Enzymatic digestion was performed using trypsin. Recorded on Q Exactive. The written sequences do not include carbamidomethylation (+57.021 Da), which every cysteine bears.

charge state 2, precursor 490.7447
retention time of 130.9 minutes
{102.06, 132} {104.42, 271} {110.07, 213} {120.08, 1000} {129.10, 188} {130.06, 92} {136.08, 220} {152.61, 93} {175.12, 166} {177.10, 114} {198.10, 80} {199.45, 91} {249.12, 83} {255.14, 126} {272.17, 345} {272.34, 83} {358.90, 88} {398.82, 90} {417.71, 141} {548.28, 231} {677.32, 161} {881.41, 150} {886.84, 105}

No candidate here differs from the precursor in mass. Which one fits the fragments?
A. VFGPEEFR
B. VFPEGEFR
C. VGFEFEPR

It's C: VGFEFEPR. Count the b and y ions that match: 3 for A, 2 for B and 5 for C.

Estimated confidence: 99%
Assignments:
- 175.12: y1
- 272.17: y2
- 548.28: y4
- 677.32: y5
- 881.41: y7
- 255.14: y2-NH3
- 129.10: a2
- 102.06: immonium E
- 120.08: immonium F